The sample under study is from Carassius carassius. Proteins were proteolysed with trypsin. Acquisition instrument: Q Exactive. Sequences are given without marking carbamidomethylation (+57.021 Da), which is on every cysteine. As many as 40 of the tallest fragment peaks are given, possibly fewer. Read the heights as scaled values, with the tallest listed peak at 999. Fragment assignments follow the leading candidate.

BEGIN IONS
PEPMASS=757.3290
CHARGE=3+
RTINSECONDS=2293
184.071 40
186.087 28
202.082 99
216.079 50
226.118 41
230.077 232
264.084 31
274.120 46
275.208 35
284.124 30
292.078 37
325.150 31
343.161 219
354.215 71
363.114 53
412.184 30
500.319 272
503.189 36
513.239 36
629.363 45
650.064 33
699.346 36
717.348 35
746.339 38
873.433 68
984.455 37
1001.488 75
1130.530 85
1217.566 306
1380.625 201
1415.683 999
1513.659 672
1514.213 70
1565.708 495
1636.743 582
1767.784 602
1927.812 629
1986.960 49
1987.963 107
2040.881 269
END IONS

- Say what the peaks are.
    186.087 int. GQ
  202.082 a2
  226.118 int. PQ
  230.077 b2
  264.084 int. CM-CO
  274.120 int. LC
  275.208 y2
  292.078 int. CM
  325.150 b3-H2O
  343.161 b3
  354.215 int. PQK
  363.114 int. CMA
  500.319 y4
  503.189 b4
  629.363 y5
  746.339 y12-NH3^2+
  873.433 y7
  984.455 y8-NH3
  1001.488 y8
  1130.530 y9
  1217.566 y10
  1380.625 y11
  1565.708 y13
  1636.743 y14
  1767.784 y15
  1927.812 y16
  2040.881 y17

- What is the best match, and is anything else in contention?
  NDLCMAGQYSEQDEEPQKK (prob. 99%)

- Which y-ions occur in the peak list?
  y2, y4, y5, y7, y8, y9, y10, y11, y13, y14, y15, y16 and y17.